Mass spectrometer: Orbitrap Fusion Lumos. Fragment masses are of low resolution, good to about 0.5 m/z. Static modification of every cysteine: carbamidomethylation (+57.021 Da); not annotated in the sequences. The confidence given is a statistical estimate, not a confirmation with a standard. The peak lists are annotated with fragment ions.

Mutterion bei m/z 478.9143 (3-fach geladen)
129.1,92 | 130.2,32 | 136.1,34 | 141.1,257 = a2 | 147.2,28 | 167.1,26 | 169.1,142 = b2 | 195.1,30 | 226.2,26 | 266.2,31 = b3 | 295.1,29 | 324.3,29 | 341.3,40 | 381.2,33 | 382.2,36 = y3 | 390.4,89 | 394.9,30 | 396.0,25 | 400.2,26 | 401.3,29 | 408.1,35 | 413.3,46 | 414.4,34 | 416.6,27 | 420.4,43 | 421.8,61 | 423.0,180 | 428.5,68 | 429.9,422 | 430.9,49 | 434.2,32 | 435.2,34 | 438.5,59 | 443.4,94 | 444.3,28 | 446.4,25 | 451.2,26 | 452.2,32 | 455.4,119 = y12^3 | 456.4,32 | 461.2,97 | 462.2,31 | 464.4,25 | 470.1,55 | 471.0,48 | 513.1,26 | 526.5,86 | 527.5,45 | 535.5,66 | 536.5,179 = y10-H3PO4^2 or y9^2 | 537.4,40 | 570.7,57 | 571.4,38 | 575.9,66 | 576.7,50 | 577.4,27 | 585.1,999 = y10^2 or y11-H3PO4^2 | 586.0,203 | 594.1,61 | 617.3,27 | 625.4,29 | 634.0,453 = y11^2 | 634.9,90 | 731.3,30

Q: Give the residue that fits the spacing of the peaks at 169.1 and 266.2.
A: gap=97.1; residue=proline (P); residue mass=97.1

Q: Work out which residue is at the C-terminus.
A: Valine [V].

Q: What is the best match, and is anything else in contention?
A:
  APPPSRPPPRPS(+79.97)V (high, 99%)

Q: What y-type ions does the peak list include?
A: y3, y11 and y12.

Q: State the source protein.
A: Anthrax toxin receptor 1 (ANTXR1, Q9H6X2), residues 552 to 564.

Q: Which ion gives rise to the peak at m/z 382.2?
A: The identity of the m/z 382.2 peak is y3: the last 3 residues (PSV), charge 1+.